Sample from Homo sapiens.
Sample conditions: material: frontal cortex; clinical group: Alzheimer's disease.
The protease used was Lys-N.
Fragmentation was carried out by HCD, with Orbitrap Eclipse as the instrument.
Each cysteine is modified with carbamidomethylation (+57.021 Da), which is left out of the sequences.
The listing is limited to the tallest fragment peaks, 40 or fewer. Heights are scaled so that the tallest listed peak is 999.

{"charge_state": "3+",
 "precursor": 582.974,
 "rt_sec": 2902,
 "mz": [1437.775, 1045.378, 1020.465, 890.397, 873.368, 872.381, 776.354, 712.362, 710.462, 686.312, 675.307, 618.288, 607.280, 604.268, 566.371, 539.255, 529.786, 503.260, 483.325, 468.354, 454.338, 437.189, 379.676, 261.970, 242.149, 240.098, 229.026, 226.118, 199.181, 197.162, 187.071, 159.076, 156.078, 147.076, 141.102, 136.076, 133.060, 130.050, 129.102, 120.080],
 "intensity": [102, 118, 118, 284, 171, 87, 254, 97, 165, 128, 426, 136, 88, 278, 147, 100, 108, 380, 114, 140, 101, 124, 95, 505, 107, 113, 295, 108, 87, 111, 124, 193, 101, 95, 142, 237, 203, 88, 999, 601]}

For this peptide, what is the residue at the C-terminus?
The residue is glutamine (Q).

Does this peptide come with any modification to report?
None to report.

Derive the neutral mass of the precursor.
1745.900 Da, calculated as (m/z − 1.00728) × 3.

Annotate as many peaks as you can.
147.076 y1 +Q, 503.260 y4 +ERA, 618.288 y5 +D, 675.307 y6 +G, 776.354 y7 +T, 890.397 y8 +N, 454.338 b4, 710.462 b6 +QQ, 130.050 y1-NH3, 379.676 y7-H2O++, 872.381 y8-H2O, 873.368 y8-NH3, 437.189 y8-NH3++, 120.080 F immonium

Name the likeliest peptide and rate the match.
KVLLQQFNTGDERAQ
Estimated confidence: near certain, 99%

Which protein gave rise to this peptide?
Rap guanine nucleotide exchange factor 4 (RAPGEF4, Q8WZA2), residues 645 to 659.

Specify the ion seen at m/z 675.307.
The peak at m/z 675.307 comes from y6, that is, the last 6 residues (GDERAQ), charge 1+.